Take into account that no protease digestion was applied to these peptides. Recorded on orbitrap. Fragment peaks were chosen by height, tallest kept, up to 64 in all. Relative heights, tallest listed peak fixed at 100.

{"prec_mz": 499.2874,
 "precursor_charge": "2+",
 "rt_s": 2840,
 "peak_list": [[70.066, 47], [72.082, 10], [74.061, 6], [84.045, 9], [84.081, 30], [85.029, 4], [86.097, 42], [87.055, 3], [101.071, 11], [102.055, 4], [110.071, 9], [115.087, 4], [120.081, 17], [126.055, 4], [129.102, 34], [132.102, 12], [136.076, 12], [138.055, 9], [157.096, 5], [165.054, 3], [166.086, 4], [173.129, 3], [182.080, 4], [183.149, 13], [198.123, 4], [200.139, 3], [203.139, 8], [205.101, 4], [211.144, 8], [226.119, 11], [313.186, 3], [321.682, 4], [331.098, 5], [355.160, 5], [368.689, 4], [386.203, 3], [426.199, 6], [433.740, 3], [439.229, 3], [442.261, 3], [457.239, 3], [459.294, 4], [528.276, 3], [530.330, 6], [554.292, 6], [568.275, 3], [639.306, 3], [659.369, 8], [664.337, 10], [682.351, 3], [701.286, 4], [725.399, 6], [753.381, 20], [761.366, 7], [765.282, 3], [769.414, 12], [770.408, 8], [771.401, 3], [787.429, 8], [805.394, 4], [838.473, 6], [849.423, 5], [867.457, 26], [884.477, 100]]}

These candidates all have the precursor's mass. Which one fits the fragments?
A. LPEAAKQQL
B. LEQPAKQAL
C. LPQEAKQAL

C (LPQEAKQAL). Totals of matched b and y ions: 5 for A, 6 for B and 9 for C.

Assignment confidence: 99%
Peaks accounted for:
  70.07 imm. P
  84.05 imm. E-H2O
  84.08 imm. K-NH3
  86.10 imm. L/I
  101.07 imm. Q
  102.06 imm. E
  132.10 y_1+
  183.15 a_2+
  198.12 int PQ-CO
  200.14 int AK
  203.14 y_2+
  211.14 b_2+
  226.12 int PQ
  313.19 y_3-H2O+
  355.16 int PQE
  426.20 int PQEA
  433.74 b_8++
  442.26 y_4-NH3+
  457.24 int QEAK
  459.29 y_4+
  530.33 y_5+
  554.29 int PQEAK
  659.37 y_6+
  682.35 int PQEAKQ
  769.41 y_7-H2O+
  770.41 y_7-NH3+
  787.43 y_7+
  867.46 y_8-NH3+
  884.48 y_8+